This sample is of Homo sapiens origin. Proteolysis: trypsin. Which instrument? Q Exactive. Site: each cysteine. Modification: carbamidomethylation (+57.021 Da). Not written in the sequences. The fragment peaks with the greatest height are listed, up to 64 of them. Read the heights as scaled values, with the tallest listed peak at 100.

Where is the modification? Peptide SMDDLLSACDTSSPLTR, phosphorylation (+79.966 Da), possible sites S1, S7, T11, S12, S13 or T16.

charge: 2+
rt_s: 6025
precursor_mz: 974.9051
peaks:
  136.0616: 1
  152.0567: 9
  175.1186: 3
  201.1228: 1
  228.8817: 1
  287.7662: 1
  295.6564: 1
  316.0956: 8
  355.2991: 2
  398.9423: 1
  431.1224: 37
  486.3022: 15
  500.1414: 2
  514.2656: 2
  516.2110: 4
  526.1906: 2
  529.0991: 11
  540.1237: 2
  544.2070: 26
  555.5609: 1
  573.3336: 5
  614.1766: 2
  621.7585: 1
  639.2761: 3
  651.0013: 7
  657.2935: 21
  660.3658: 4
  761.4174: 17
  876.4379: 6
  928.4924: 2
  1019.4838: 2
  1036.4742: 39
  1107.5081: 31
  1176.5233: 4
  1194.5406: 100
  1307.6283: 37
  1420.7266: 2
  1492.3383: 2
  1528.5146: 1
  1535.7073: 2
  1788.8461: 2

b4 at 529.0991, y11 at 1194.5406 and y12 at 1307.6283 will fit S1 but will not fit S7. There is a fit between y9 at 1036.4742, y11 at 1194.5406 and y12 at 1307.6283 and S1, and none between y9 at 1036.4742, y11 at 1194.5406 and y12 at 1307.6283 and T11. The ion evidence from y9 at 1036.4742, y11 at 1194.5406 and y12 at 1307.6283 matches a modified S1 and not a modification on S12. Result: site S1, S[Phospho]MDDLLSACDTSSPLTR.

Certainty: very high
Peak identities: 175.1186 is y1, 201.1228 is internal-LS, 316.0956 is b3-H3PO4, 431.1224 is b4-H3PO4, 486.3022 is y4, 529.0991 is b4, 544.2070 is b5-H3PO4, 573.3336 is y5, 657.2935 is b6-H3PO4, 660.3658 is y6, 761.4174 is y7, 876.4379 is y8, 1036.4742 is y9, 1107.5081 is y10, 1176.5233 is y11-H2O, 1194.5406 is y11, 1307.6283 is y12